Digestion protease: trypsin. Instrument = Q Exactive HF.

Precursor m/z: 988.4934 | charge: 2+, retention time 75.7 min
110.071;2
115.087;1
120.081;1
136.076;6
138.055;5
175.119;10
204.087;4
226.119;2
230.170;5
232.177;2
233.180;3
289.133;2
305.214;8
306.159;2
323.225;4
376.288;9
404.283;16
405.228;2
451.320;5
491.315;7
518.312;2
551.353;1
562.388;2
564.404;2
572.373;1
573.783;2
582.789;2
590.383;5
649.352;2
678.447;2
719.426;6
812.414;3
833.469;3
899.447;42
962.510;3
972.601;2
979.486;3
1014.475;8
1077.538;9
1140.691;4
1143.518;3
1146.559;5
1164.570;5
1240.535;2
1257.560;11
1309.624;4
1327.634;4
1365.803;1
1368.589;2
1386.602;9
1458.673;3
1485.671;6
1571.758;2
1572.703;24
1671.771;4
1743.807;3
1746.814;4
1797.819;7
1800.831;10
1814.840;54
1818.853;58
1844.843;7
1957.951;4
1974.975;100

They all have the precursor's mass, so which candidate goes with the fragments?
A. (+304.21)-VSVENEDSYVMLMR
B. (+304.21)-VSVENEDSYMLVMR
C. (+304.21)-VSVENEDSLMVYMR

B ((+304.21)-VSVENEDSYMLVMR). b and y ion matches: 20 for A, 24 for B and 18 for C.

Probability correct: 99%
Fragment annotation: 136.076 -> immonium Y, 175.119 -> y1, 289.133 -> y2-NH3, 305.214 -> whole tag, 306.159 -> y2, 376.288 -> a1, 404.283 -> b1, 405.228 -> y3, 491.315 -> b2, 518.312 -> y4, 562.388 -> a3, 572.373 -> b3-H2O, 590.383 -> b3, 649.352 -> y5, 719.426 -> b4, 812.414 -> y6, 833.469 -> b5, 899.447 -> y7, 962.510 -> b6, 979.486 -> p-H2O(2+), 1014.475 -> y8, 1077.538 -> b7, 1143.518 -> y9, 1146.559 -> b8-H2O, 1164.570 -> b8, 1240.535 -> y10-NH3, 1257.560 -> y10, 1309.624 -> b9-H2O, 1327.634 -> b9, 1368.589 -> y11-H2O, 1386.602 -> y11, 1458.673 -> b10, 1485.671 -> y12, 1571.758 -> b11, 1572.703 -> y13